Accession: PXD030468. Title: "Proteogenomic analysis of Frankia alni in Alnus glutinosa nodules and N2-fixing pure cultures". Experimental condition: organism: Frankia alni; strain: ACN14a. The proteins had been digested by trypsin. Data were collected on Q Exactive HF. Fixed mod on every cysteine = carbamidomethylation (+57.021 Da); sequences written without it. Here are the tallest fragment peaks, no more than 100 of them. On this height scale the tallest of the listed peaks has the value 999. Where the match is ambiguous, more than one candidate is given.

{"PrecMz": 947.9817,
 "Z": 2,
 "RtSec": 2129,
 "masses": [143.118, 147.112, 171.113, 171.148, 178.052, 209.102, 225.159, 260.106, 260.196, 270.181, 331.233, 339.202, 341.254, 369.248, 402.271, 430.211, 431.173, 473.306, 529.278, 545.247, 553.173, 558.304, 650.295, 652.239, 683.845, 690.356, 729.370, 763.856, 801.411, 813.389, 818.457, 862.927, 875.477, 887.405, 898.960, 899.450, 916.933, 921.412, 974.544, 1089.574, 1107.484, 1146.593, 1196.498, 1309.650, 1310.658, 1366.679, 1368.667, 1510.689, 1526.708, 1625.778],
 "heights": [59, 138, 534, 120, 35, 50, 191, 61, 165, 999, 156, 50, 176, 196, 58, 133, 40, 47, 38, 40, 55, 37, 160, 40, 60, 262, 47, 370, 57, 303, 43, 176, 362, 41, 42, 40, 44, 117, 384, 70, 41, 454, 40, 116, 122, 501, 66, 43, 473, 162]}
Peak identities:
mz,ion
147.112,y1
260.196,y2
331.233,y3
402.271,y4
473.306,y5
690.356,y7
818.457,y8
875.477,y9
974.544,y10
1089.574,y11
1146.593,y12
1309.650,y13
1366.679,y14
683.845,y14^2+
1526.708,y15
763.856,y15^2+
1625.778,y16
813.389,y16^2+
862.927,y17^2+
171.113,b2
270.181,b3
369.248,b4
529.278,b5
921.412,b9
143.118,a2
341.254,a4
260.106,int(VC)
430.211,int(AVVC)
1310.658,y13 13C
Suggested sequence: VAVVCGYGDVGKGCAAALK
Conf.: 99%
PTMs: only the fixed ones
Monoisotopic mass: 1893.9441 Da
Backbone bonds with an ion: 16 of 18
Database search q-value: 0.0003
Observed mass: 1893.949 Da